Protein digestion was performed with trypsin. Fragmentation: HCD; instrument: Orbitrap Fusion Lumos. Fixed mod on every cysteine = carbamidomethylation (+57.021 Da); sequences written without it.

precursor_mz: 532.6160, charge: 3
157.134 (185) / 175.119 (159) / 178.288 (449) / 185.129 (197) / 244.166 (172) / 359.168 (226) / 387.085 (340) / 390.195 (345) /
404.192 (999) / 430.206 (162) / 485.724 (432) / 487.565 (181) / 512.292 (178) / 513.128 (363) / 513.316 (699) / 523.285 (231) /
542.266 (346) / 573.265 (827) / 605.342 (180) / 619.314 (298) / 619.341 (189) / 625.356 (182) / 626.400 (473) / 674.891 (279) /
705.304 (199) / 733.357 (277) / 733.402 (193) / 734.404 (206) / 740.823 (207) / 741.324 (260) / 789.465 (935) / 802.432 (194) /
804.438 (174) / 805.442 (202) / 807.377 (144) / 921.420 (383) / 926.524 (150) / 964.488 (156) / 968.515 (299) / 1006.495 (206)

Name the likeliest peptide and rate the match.
RSDAE(me)PHYLPQLR (90%)

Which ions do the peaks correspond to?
[(404.192, "b7²⁺"), (789.465, "y6"), (573.265, "b5"), (513.316, "y4"), (626.400, "y5"), (485.724, "b8²⁺"), (542.266, "b9²⁺"), (359.168, "b3"), (619.341, "y10²⁺"), (512.292, "y8²⁺"), (430.206, "b4"), (175.119, "y1"), (926.524, "y7"), (807.377, "b7")]

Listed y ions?
y1, y4, y5, y6, y7, y8 and y10.

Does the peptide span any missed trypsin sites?
1 found, after R1.

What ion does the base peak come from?
For m/z 404.192, the assignment is b7²⁺: the first 7 residues (RSDAEPH), charge 2+.